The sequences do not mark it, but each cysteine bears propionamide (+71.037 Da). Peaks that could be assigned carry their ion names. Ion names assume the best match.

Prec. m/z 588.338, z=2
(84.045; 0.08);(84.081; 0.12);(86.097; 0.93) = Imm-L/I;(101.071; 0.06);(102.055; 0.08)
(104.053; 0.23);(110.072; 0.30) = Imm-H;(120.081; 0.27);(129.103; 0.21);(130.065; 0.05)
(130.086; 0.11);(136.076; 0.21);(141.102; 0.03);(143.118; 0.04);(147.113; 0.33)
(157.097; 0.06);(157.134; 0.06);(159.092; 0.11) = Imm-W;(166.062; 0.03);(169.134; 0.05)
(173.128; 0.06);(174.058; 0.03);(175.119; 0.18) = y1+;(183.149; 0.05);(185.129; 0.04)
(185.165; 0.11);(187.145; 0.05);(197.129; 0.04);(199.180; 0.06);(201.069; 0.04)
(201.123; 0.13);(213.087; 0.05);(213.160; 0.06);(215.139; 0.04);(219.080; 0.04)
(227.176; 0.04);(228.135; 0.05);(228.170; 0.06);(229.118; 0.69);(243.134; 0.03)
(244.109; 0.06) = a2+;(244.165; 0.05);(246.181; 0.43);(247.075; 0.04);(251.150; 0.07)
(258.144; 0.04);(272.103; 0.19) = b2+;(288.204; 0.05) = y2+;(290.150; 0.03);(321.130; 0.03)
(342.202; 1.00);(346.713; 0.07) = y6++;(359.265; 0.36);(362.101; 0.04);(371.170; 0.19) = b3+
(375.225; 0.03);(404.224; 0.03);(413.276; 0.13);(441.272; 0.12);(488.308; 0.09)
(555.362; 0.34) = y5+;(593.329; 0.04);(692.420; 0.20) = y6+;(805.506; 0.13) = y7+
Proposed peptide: [Formyl]-GWVIHPLGLR
Match probability: 0.85
Mods: formylation on the N-terminus | Matched intensity: 31% | Cleavages seen: 6 of 9 | Protein: Band 3 anion transport protein (SLC4A1, P02730) | Organism: Homo sapiens

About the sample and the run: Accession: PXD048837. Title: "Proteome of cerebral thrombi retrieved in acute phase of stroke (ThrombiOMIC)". The biological source of the sample is Homo sapiens. Recorded for this sample: material: cerebral thrombus; clinical group: acute ischemic stroke with large vessel occlusion; treatment: mechanical thrombectomy; extract: gel portion 130-40 kDa, in-gel tryptic digest. The proteins were cleaved with trypsin. Recorded with HCD fragmentation (instrument: Q Exactive).